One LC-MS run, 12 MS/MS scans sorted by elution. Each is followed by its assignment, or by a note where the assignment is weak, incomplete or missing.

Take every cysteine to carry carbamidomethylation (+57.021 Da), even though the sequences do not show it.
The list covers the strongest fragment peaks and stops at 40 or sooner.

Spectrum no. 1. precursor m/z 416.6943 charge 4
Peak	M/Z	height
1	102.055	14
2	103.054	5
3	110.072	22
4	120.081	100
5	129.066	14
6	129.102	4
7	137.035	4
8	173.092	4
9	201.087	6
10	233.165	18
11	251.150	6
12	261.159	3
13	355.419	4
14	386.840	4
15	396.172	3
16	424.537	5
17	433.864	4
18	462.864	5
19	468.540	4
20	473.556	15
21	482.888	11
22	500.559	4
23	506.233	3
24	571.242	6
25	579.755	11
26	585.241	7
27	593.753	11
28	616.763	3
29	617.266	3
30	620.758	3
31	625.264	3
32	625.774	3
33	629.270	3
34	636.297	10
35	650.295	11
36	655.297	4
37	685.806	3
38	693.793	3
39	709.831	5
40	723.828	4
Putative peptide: unknown

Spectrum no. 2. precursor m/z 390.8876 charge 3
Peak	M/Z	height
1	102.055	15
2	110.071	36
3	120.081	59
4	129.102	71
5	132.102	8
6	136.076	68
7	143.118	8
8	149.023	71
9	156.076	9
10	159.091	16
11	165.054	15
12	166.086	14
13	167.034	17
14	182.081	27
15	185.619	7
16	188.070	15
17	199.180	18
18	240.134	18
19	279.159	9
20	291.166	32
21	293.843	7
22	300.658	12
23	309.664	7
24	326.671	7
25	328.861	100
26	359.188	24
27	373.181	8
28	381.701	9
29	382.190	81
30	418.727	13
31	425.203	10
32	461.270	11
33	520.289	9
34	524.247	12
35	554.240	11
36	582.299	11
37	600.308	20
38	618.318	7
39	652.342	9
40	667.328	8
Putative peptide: no reliable match

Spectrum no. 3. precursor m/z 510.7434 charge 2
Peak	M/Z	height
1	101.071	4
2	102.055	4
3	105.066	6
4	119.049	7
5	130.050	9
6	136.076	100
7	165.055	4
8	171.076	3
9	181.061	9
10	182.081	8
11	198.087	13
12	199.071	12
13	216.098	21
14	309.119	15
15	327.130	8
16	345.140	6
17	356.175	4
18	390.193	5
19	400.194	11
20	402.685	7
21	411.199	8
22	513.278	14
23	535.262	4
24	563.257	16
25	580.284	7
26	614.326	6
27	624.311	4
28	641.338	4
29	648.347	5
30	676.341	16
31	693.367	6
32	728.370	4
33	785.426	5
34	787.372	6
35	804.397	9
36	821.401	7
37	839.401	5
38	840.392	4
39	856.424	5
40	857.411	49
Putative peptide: ESQIDRIC [80%]
Explained peaks: y5+ (676.34); y4+ (563.26); b2-H2O+ (199.07); y6+ (804.40); b3-H2O+ (327.13); y6-NH3+ (787.37); b3+ (345.14); a1+ (102.06); immonium Q (101.07); b6-H2O++ (356.18)

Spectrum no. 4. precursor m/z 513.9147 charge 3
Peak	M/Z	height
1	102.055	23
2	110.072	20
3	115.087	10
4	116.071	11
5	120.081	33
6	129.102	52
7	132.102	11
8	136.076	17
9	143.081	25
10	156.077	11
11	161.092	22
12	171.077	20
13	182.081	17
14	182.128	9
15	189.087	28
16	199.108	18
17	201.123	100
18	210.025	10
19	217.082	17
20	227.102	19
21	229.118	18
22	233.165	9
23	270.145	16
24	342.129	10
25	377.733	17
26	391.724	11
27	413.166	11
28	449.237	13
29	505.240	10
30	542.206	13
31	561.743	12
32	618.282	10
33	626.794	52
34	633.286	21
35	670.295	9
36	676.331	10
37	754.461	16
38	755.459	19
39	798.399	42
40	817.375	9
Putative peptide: STVPEDAEHKAENL [60%]
Explained peaks: y11++ (626.79); b2+ (189.09); immonium E (102.06); a2+ (161.09); b2-H2O+ (171.08); immonium H (110.07); y2-NH3+ (229.12); b3-H2O+ (270.15); internal-PEDAE (542.21); y1+ (132.10); internal-PEDA (413.17); y11-NH3++ (618.28); internal-PED (342.13); y12++ (676.33); y9-NH3++ (505.24)

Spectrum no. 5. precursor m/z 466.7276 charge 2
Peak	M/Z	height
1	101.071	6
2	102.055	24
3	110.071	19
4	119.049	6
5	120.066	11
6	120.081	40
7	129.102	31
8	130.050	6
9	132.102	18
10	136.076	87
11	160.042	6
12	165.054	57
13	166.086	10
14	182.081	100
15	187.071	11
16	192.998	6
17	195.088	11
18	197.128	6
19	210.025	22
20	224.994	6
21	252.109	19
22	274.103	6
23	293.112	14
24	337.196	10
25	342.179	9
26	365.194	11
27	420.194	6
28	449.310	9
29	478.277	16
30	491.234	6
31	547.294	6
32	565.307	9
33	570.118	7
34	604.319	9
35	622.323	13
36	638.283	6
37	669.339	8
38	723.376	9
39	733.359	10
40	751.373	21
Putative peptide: GHGLLSGEY [99%]
Explained peaks: y1+ (182.08); immonium Y (136.08); immonium E (102.06); b8+ (751.37); immonium H (110.07); b3+ (252.11); b5+ (478.28); y2-H2O+ (293.11); b4+ (365.19); b2+ (195.09); internal-GE (187.07); a4+ (337.20); b8-H2O+ (733.36); a8+ (723.38); b6+ (565.31); b7-H2O+ (604.32); b6-H2O+ (547.29); internal-SGE (274.10)

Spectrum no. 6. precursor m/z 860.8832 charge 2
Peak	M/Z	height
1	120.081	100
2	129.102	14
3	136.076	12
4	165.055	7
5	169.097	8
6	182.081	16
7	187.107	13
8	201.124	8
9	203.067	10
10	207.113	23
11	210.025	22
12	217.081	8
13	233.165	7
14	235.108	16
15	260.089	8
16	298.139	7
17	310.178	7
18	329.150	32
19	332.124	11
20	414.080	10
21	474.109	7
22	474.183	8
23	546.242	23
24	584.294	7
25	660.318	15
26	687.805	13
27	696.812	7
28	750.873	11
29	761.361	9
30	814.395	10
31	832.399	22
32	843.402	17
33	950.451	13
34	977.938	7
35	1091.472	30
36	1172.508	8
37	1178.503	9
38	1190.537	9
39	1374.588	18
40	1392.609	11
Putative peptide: VSESKETASGDVDSFY [99%]
Explained peaks: immonium F (120.08); y2+ (329.15); b11+ (1091.47); internal-SF-CO (207.11); b11++ (546.24); b8+ (832.40); b14-H2O+ (1374.59); y1+ (182.08); internal-SF (235.11); b6+ (660.32); b2+ (187.11); b14-H2O++ (687.81); immonium Y (136.08); b14+ (1392.61); internal-DS (203.07); b8-H2O+ (814.40); b12+ (1190.54); b7+ (761.36); internal-SGD (260.09); b2-H2O+ (169.10); internal-SE (217.08); b3-H2O+ (298.14); b14++ (696.81)

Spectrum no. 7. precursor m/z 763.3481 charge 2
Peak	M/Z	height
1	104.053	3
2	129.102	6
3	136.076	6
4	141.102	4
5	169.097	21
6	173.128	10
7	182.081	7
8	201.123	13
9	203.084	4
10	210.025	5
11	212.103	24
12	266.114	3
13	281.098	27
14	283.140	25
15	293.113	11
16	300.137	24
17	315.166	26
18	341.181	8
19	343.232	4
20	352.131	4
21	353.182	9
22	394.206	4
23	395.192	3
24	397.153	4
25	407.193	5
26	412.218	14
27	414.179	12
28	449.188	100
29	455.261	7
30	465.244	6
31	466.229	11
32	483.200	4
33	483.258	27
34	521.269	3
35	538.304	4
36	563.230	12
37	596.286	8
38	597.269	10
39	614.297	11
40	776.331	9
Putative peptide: DSRCSVAPGSVVEY [50%]
Explained peaks: y2-H2O+ (293.11); b7+ (776.33); y5+ (596.29); y1+ (182.08); immonium Y (136.08)

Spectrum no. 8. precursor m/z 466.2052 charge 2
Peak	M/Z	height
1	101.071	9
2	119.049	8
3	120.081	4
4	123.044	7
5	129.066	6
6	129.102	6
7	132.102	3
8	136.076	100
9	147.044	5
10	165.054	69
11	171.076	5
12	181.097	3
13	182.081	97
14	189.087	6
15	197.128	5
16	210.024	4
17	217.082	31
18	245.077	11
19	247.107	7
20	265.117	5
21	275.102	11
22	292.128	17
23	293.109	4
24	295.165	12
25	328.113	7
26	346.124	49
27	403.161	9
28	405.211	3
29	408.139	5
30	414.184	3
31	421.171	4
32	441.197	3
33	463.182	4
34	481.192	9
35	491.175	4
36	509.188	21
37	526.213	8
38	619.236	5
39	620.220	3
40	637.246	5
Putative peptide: TDEYQLY [90%]
Explained peaks: immonium Y (136.08); y1+ (182.08); b3+ (346.12); b2+ (217.08); b4+ (509.19); internal-YQ (292.13); y2+ (295.17); internal-DE (245.08); a4+ (481.19); immonium Q (101.07); internal-EYQ-H2O (403.16); b3-H2O+ (328.11); a2+ (189.09); b5+ (637.25); internal-DEY (408.14); b5-H2O+ (619.24); b4-H2O+ (491.18); internal-EYQ (421.17); y3-H2O+ (405.21); b5-NH3+ (620.22)

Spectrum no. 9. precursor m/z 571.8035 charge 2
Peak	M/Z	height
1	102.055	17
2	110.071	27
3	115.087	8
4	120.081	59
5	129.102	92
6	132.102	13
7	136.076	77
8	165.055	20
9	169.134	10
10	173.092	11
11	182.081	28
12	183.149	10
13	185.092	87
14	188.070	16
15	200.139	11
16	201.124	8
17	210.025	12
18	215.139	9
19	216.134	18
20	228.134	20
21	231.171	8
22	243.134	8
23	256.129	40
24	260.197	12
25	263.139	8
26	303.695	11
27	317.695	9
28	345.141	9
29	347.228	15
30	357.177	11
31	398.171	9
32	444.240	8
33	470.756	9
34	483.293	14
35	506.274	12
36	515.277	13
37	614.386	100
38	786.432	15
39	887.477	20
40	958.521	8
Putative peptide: (ac)-AAATGDPGLSKL [99%]
Explained peaks: y6+ (614.39); b2+ (185.09); b3+ (256.13); a3+ (228.13); y9+ (887.48); internal-SK (216.13); y8+ (786.43); y3+ (347.23); internal-PGLSK (483.29); y11++ (515.28); y1+ (132.10); y2+ (260.20); y11-H2O++ (506.27); b4+ (357.18); internal-AT (173.09); internal-ATGD (345.14); y10-H2O++ (470.76); internal-LS (201.12); y9++ (444.24); y10+ (958.52)

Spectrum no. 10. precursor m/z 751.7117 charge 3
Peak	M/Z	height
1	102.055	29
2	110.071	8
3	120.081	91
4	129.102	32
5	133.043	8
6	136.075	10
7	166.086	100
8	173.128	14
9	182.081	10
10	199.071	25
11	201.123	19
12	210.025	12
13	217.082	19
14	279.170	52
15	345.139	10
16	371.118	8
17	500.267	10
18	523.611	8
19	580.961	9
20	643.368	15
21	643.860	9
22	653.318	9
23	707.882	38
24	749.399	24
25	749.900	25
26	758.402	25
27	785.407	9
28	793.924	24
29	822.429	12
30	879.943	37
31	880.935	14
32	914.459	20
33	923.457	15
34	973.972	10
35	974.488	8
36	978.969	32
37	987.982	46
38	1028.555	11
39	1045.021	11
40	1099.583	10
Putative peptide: no peptide assigned

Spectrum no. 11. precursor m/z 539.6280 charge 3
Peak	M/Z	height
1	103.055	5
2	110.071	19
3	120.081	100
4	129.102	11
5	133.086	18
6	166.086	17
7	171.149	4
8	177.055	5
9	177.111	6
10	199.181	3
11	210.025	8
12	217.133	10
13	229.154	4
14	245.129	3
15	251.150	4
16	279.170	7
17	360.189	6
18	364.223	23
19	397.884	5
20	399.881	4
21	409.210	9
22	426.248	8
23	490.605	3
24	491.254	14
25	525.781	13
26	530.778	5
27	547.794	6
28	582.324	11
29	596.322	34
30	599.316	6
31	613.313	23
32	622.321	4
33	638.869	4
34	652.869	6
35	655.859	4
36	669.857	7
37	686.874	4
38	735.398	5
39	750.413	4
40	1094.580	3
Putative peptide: FPGSTVKEELHLIF [90%]
Explained peaks: immonium F (120.08); b11++ (613.31); immonium H (110.07); y1+ (166.09); a2+ (217.13); y2+ (279.17); b12++ (669.86); y13++ (735.40); y12++ (686.87); internal-LH (251.15); b2+ (245.13); y13+++ (490.61)

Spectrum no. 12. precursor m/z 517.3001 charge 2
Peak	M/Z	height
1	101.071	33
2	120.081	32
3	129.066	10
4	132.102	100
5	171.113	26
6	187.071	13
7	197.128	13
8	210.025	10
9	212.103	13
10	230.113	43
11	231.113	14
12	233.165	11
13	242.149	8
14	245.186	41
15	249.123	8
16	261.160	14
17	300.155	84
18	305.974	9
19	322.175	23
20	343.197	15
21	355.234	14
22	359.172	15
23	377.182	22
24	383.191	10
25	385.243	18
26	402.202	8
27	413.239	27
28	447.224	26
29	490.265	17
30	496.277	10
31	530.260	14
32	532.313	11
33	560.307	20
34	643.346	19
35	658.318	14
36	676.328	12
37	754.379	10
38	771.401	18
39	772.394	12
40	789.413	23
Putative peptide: IGEIFTQIL [95%]
Explained peaks: y1+ (132.10); b3+ (300.16); internal-TQ (230.11); y2+ (245.19); immonium Q (101.07); immonium F (120.08); b4+ (413.24); b2+ (171.11); internal-GEIF (447.22); b7+ (789.41); internal-FTQ (377.18); b5+ (560.31); b6-H2O+ (643.35); a4+ (385.24); b7-H2O+ (771.40); internal-IFTQ (490.27); internal-FTQ-H2O (359.17); internal-TQI (343.20); internal-IF (261.16); y3-H2O+ (355.23); internal-FT-H2O (231.11); internal-TQ-H2O (212.10); internal-GE (187.07); b7-NH3+ (772.39); internal-IF-CO (233.17); a5+ (532.31); internal-QI (242.15); internal-FT (249.12)

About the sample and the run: Species sampled: Homo sapiens. The sample: material: prefrontal cortex, sarkosyl-insoluble filament extract; clinical group: FTLD-TDP type C; extract: sarkosyl-insoluble, chymotrypsin digest; fraction: 1. Proteolysis was carried out with chymotrypsin. MS2 spectra: HCD, acquired on Q Exactive Plus.